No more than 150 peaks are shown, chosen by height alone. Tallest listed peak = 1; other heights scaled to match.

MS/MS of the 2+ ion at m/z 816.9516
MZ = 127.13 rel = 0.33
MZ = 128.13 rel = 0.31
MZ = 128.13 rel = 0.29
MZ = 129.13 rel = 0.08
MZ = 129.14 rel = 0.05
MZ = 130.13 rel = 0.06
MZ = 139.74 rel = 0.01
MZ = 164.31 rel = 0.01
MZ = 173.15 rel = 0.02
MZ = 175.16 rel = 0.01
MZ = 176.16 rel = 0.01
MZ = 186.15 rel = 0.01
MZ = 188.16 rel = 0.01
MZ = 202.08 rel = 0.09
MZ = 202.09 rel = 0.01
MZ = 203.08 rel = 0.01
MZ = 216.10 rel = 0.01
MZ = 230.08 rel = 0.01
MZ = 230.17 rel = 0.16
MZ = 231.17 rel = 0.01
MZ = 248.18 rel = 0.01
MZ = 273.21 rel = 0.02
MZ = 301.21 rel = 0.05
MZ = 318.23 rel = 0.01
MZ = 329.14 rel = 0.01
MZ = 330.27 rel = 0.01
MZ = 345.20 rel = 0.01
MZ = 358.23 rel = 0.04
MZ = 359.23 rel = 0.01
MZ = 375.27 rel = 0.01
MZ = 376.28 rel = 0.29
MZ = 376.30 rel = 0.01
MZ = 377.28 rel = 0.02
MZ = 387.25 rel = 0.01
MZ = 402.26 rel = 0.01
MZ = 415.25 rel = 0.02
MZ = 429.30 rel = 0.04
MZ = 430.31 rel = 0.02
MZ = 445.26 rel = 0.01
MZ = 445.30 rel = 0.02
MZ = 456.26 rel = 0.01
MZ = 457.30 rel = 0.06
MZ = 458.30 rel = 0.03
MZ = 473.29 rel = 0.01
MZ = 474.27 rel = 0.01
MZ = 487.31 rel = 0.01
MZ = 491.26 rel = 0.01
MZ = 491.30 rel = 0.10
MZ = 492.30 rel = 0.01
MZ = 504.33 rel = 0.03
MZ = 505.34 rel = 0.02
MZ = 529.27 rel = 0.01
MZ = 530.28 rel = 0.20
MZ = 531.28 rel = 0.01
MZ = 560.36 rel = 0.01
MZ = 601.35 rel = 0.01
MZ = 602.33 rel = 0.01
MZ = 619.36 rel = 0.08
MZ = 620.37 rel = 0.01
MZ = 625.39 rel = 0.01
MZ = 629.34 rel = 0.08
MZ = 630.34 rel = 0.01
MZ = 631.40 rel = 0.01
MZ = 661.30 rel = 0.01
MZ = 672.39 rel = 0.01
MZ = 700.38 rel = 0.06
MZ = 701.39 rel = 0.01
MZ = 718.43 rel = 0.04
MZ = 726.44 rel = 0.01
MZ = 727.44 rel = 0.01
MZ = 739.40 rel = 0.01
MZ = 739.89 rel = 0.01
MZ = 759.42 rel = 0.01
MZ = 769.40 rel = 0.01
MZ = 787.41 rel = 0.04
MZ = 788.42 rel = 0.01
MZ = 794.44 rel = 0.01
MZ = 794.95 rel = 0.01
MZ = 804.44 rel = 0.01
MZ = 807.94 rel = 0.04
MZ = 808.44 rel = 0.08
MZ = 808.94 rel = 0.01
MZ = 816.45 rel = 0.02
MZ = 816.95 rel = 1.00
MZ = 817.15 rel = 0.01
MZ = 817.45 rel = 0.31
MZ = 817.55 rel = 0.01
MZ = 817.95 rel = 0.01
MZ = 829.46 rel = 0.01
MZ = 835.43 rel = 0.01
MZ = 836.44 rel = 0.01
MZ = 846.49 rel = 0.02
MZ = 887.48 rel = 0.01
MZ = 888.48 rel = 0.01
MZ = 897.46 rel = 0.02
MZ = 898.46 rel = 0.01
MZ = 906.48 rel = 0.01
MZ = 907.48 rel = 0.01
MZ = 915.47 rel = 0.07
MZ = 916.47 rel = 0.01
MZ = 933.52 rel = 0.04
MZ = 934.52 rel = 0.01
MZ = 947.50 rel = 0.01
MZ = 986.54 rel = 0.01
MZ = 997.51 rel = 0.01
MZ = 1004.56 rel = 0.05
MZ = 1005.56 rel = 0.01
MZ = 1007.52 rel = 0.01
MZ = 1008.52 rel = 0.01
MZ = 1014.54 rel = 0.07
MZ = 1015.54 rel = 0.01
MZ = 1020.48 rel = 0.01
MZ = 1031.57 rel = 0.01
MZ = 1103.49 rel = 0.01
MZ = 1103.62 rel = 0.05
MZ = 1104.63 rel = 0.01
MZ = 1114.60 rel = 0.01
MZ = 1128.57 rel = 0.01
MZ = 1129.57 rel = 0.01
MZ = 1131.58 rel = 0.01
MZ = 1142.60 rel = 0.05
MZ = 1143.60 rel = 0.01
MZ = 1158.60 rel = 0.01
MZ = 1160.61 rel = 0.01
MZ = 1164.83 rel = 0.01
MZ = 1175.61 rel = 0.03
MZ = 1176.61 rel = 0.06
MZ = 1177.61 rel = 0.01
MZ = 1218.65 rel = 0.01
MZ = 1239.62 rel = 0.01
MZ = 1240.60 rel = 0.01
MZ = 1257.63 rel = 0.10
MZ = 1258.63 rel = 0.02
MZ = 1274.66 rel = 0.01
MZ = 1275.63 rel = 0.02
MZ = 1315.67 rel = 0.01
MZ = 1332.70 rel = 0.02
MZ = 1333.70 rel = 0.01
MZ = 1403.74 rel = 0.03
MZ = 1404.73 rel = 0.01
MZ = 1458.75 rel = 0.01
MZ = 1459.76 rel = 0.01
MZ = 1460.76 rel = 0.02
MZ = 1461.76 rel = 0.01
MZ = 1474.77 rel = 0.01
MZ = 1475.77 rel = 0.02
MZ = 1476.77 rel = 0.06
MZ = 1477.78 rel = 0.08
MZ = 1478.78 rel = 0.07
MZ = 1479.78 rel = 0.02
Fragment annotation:
* 376.28 = y1+
* 491.30 = y2+
* 619.36 = y3+
* 718.43 = y4+
* 846.49 = y5+
* 933.52 = y6+
* 1004.56 = y7+
* 1103.62 = y8+
* 1218.65 = y9+
* 1332.70 = y10+
* 301.21 = b1+
* 415.25 = b2+
* 530.28 = b3+
* 629.34 = b4+
* 700.38 = b5+
* 787.41 = b6+
* 915.47 = b7+
* 1014.54 = b8+
* 1142.60 = b9+
* 1257.63 = b10+
* 473.29 = y2-H2O+
* 474.27 = y2-NH3+
* 601.35 = y3-H2O+
* 602.33 = y3-NH3+
* 829.46 = y5-NH3+
* 986.54 = y7-H2O+
* 1315.67 = y10-NH3+
* 769.40 = b6-H2O+
* 897.46 = b7-H2O+
* 997.51 = b8-NH3+
* 1239.62 = b10-H2O+
* 1240.60 = b10-NH3+
* 273.21 = a1+
* 387.25 = a2+
* 672.39 = a5+
* 759.42 = a6+
* 887.48 = a7+
* 1114.60 = a9+
* 807.94 = precursor-H2O++
* 808.44 = precursor-NH3++
* 816.95 = precursor++
* 216.10 = internal SQ
* 230.08 = internal ND
* 329.14 = internal NDV
* 230.17 = intact tag
* 127.13 = reporter
* 128.13 = reporter
* 128.13 = reporter
* 129.13 = reporter
* 129.14 = reporter
* 130.13 = reporter
* 231.17 = intact tag 13C
* 377.28 = y1+ 13C
* 492.30 = y2+ 13C
* 531.28 = b3+ 13C
* 620.37 = y3+ 13C
* 630.34 = b4+ 13C
* 701.39 = b5+ 13C
* 788.42 = b6+ 13C
* 808.94 = precursor-NH3++ 13C
* 817.45 = precursor++ 13C
* 817.95 = precursor++ 13C2
* 888.48 = a7+ 13C
* 898.46 = b7-H2O+ 13C
* 916.47 = b7+ 13C
* 934.52 = y6+ 13C
* 1005.56 = y7+ 13C
* 1015.54 = b8+ 13C
* 1104.63 = y8+ 13C
* 1143.60 = b9+ 13C
* 1258.63 = b10+ 13C
* 1333.70 = y10+ 13C
Proposed sequence: [TMT6plex]-ANDVASQVQN[Deamidated]K[TMT6plex], probability 99%
PTMs: a TMT 6/10/11-plex tag on the N-terminus, deamidation on N10 and a TMT 6/10/11-plex tag on K11; Monoisotopic mass: 1631.8884 Da; Precursor error: +0.1 ppm; Share of listed intensity explained: 80%; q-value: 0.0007; Residues whose order the peaks leave open: none

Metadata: The specimen is from Chryseobacterium sp. P567. The sample: strain: WX1; material: cells; time: 24 h; medium: doxycycline degradation medium. Protein cleavage by trypsin. The instrument in this experiment was Orbitrap Exploris 480; ions were fragmented by HCD.